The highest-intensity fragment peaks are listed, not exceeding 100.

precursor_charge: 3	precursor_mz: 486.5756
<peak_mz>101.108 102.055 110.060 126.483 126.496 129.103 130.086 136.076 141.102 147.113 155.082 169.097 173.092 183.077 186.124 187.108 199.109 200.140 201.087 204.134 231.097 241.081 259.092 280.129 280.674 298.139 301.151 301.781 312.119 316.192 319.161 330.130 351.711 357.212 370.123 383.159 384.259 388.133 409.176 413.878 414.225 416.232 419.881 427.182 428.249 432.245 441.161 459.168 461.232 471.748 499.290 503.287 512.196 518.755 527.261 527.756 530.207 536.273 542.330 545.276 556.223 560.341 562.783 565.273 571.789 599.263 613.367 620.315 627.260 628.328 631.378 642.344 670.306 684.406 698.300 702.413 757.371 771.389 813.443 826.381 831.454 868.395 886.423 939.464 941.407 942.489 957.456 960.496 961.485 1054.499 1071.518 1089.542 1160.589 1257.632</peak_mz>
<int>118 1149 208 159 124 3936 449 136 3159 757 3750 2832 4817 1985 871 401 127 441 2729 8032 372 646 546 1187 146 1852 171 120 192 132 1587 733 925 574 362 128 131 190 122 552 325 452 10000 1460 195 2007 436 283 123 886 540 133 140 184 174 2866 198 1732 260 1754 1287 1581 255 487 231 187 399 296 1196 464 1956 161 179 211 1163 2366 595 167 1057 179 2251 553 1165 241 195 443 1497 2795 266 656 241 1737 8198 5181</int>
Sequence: EAPAEEEAAKIDGK
Match confidence: firm, 99%
Next best: none found
Precursor error: +0.3 ppm
Intensity explained: 83%
Backbone bonds with an ion: 12 of 13
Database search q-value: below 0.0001
Protein match: Uncharacterized protein (SMACR_03978, A0A8S9A0S3)
Measured neutral mass: 1456.705 Da
Order not shown by the fragments: E1-A2
Assigned peaks:
immonium K 101.108
a1 102.055
y1-H2O 129.103
y1-NH3 130.086
internal AP-CO 141.102
y1 147.113
internal AP 169.097
a2 173.092
b2-H2O 183.077
y2-H2O 186.124
y2-NH3 187.108
internal AK 200.140
b2 201.087
y2 204.134
internal EE-CO 231.097
internal EE-H2O 241.081
internal EE 259.092
b3-H2O 280.129
y5²⁺ 280.674
b3 298.139
y3-H2O 301.151
internal AEE-H2O 312.119
y6²⁺ 316.192
y3 319.161
internal AEE 330.130
y7²⁺ 351.711
internal KID 357.212
internal EEE-H2O 370.123
internal AAKI 384.259
internal EEE 388.133
y8²⁺ 416.232
y12³⁺ 419.881
internal PAEE 427.182
internal AKID 428.249
y4 432.245
y9-H2O²⁺ 471.748
y10-H2O²⁺ 536.273
y5-H2O 542.330
y10²⁺ 545.276
internal PAEEE 556.223
y5 560.341
y11-H2O²⁺ 571.789
a6 599.263
y6-H2O 613.367
y12-H2O²⁺ 620.315
b6 627.260
y6 631.378
y7-H2O 684.406
y7 702.413
y8-H2O 813.443
y8 831.454
y9-H2O 942.489
y9 960.496
y10 1089.542
y11 1160.589
y12 1257.632

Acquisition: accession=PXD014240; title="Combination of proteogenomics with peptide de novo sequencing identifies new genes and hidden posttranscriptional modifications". The sample material stems from Sordaria macrospora. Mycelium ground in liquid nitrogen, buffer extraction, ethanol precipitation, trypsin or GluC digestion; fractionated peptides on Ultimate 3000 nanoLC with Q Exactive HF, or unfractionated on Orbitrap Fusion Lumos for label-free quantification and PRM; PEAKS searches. Sample details: strain: R19027 (wild type); genotype: wild type; genome: PRJNA391581; material: mycelium; time: 7 days; medium: BMM liquid medium; method: trypsin digestion, pH 8. Enzyme used for proteolysis: trypsin.